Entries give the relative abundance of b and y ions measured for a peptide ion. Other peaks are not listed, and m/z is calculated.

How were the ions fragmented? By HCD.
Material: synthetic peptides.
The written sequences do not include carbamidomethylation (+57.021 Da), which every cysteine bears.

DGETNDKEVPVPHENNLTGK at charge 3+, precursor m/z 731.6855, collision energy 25
> {"mz": 147.11, "int": 1} = y1
> {"mz": 204.13, "int": 6} = y2
> {"mz": 302.10, "int": 3} = b3
> {"mz": 305.18, "int": 1} = y3
> {"mz": 403.15, "int": 3} = b4
> {"mz": 445.18, "int": 1} = b8^2
> {"mz": 456.73, "int": 3} = y8^2
> {"mz": 494.71, "int": 5} = b9^2
> {"mz": 505.26, "int": 100} = y9^2
> {"mz": 543.24, "int": 16} = b10^2
> {"mz": 603.32, "int": 11} = y11^2
> {"mz": 652.85, "int": 14} = y12^2
> {"mz": 709.83, "int": 3} = b13^2
> {"mz": 775.39, "int": 9} = y7
> {"mz": 781.42, "int": 9} = y14^2
> {"mz": 888.40, "int": 3} = b16^2
> {"mz": 889.35, "int": 15} = b8
> {"mz": 895.96, "int": 3} = y16^2
> {"mz": 912.45, "int": 9} = y8
> {"mz": 944.94, "int": 6} = b17^2
> {"mz": 946.48, "int": 10} = y17^2
> {"mz": 988.42, "int": 32} = b9
> {"mz": 995.46, "int": 8} = b18^2
> {"mz": 1009.51, "int": 46} = y9
> {"mz": 1085.47, "int": 4} = b10
> {"mz": 1108.57, "int": 1} = y10
> {"mz": 1184.54, "int": 32} = b11

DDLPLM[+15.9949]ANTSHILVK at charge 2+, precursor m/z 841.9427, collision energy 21
> {"mz": 147.11, "int": 6} = y1
> {"mz": 231.06, "int": 1} = b2
> {"mz": 246.18, "int": 3} = y2
> {"mz": 344.15, "int": 4} = b3
> {"mz": 359.27, "int": 6} = y3
> {"mz": 441.20, "int": 2} = b4
> {"mz": 472.35, "int": 2} = y4
> {"mz": 554.28, "int": 2} = b5
> {"mz": 565.31, "int": 2} = y10^2
> {"mz": 609.41, "int": 2} = y5
> {"mz": 670.37, "int": 100} = y12^2
> {"mz": 696.44, "int": 2} = y6
> {"mz": 701.32, "int": 4} = b6
> {"mz": 719.36, "int": 2} = b13^2
> {"mz": 726.92, "int": 24} = y13^2
> {"mz": 768.89, "int": 5} = b14^2
> {"mz": 772.35, "int": 2} = b7
> {"mz": 784.43, "int": 8} = y14^2
> {"mz": 797.49, "int": 2} = y7
> {"mz": 911.53, "int": 4} = y8
> {"mz": 982.57, "int": 10} = y9
> {"mz": 1129.60, "int": 4} = y10
> {"mz": 1211.54, "int": 1} = b11
> {"mz": 1242.69, "int": 1} = y11
> {"mz": 1324.62, "int": 3} = b12
> {"mz": 1339.74, "int": 8} = y12
> {"mz": 1437.70, "int": 4} = b13
> {"mz": 1536.77, "int": 5} = b14

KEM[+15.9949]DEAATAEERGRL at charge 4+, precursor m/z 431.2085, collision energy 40
> {"mz": 132.10, "int": 15} = y1
> {"mz": 203.09, "int": 3} = b3^2
> {"mz": 251.17, "int": 15} = y4^2
> {"mz": 258.14, "int": 7} = b2
> {"mz": 260.61, "int": 3} = b4^2
> {"mz": 288.20, "int": 7} = y2
> {"mz": 311.17, "int": 3} = y8^3
> {"mz": 315.69, "int": 42} = y5^2
> {"mz": 345.22, "int": 16} = y3
> {"mz": 380.21, "int": 17} = y6^2
> {"mz": 405.18, "int": 14} = b3
> {"mz": 415.73, "int": 52} = y7^2
> {"mz": 466.25, "int": 98} = y8^2
> {"mz": 501.77, "int": 100} = y9^2
> {"mz": 520.21, "int": 65} = b4
> {"mz": 537.29, "int": 45} = y10^2
> {"mz": 649.25, "int": 23} = b5
> {"mz": 720.29, "int": 8} = b6
> {"mz": 759.41, "int": 4} = y6

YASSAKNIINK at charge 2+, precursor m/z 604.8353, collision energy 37
> {"mz": 147.11, "int": 43} = y1
> {"mz": 235.11, "int": 89} = b2
> {"mz": 261.16, "int": 100} = y2
> {"mz": 322.14, "int": 12} = b3
> {"mz": 365.23, "int": 2} = y6^2
> {"mz": 374.24, "int": 23} = y3
> {"mz": 400.75, "int": 8} = y7^2
> {"mz": 409.17, "int": 1} = b4
> {"mz": 444.27, "int": 14} = y8^2
> {"mz": 480.21, "int": 8} = b5
> {"mz": 487.32, "int": 11} = y4
> {"mz": 487.79, "int": 38} = y9^2
> {"mz": 523.30, "int": 29} = y10^2
> {"mz": 608.30, "int": 9} = b6
> {"mz": 722.35, "int": 32} = b7
> {"mz": 729.46, "int": 22} = y6
> {"mz": 800.50, "int": 21} = y7
> {"mz": 835.43, "int": 37} = b8
> {"mz": 887.53, "int": 22} = y8
> {"mz": 948.51, "int": 8} = b9
> {"mz": 974.56, "int": 55} = y9
> {"mz": 1045.60, "int": 14} = y10
> {"mz": 1062.56, "int": 2} = b10

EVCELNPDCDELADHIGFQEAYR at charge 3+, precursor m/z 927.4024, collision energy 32
> {"mz": 175.12, "int": 25} = y1
> {"mz": 229.12, "int": 11} = b2
> {"mz": 338.18, "int": 7} = y2
> {"mz": 389.15, "int": 24} = b3
> {"mz": 409.22, "int": 18} = y3
> {"mz": 518.19, "int": 23} = b4
> {"mz": 538.26, "int": 10} = y4
> {"mz": 560.78, "int": 5} = y9^2
> {"mz": 631.28, "int": 6} = b5
> {"mz": 653.81, "int": 5} = y11^2
> {"mz": 666.32, "int": 16} = y5
> {"mz": 710.35, "int": 5} = y12^2
> {"mz": 774.88, "int": 8} = y13^2
> {"mz": 813.39, "int": 12} = y6
> {"mz": 832.39, "int": 2} = y14^2
> {"mz": 870.41, "int": 99} = y7
> {"mz": 912.40, "int": 22} = y15^2
> {"mz": 969.92, "int": 11} = y16^2
> {"mz": 983.49, "int": 36} = y8
> {"mz": 1018.44, "int": 100} = y17^2
> {"mz": 1057.94, "int": 3} = b18^2
> {"mz": 1075.47, "int": 24} = y18^2
> {"mz": 1120.55, "int": 47} = y9
> {"mz": 1132.01, "int": 7} = y19^2
> {"mz": 1196.53, "int": 2} = y20^2
> {"mz": 1235.58, "int": 31} = y10
> {"mz": 1276.54, "int": 3} = y21^2
> {"mz": 1306.62, "int": 33} = y11
> {"mz": 1419.70, "int": 11} = y12
> {"mz": 1548.74, "int": 7} = y13
> {"mz": 1663.77, "int": 3} = y14
> {"mz": 1823.80, "int": 2} = y15

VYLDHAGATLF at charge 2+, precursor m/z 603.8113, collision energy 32
> {"mz": 166.09, "int": 100} = y1
> {"mz": 263.14, "int": 21} = b2
> {"mz": 279.17, "int": 28} = y2
> {"mz": 628.31, "int": 20} = b5
> {"mz": 699.35, "int": 29} = b6
> {"mz": 756.37, "int": 17} = b7
> {"mz": 827.40, "int": 50} = b8
> {"mz": 928.45, "int": 70} = b9
> {"mz": 944.48, "int": 14} = y9
> {"mz": 1041.54, "int": 11} = b10
> {"mz": 1107.55, "int": 16} = y10